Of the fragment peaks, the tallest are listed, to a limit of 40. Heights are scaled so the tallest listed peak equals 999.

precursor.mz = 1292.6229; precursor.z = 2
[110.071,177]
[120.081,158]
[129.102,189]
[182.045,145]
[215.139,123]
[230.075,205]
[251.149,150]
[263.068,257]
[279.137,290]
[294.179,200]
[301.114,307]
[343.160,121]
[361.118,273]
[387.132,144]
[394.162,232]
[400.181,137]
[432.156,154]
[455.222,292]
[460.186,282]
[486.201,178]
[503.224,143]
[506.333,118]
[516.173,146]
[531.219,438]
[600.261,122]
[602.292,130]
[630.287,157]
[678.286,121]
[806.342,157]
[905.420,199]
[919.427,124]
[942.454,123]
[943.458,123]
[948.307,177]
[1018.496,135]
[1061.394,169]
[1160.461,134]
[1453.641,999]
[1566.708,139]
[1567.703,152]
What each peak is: 294.179 = y2 +FK; 506.333 = y4 +LV; 1453.641 = y12; 1566.708 = y13 +L; 343.160 = b3 +(+57.02)-VAD; 400.181 = b4 +G; 531.219 = b5 +M; 630.287 = b6 +V; 905.420 = b9 +FGA; 1018.496 = b10 +L; 129.102 = a1; 503.224 = a5; 602.292 = a6; 387.132 = int PC(+57.02)E; 516.173 = int PC(+57.02)EE; 120.081 = Imm-F; 1567.703 = y13 13C
Possible identities:
1. (+57.02)-VADGMVFGALLPC(+57.02)EEC(+57.02)SGQLVFK, probability 40%

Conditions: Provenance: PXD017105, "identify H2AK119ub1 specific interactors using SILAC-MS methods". In terms of species, the sample is from Homo sapiens. Protein digestion was performed with trypsin. Recorded with HCD fragmentation (instrument: Q Exactive).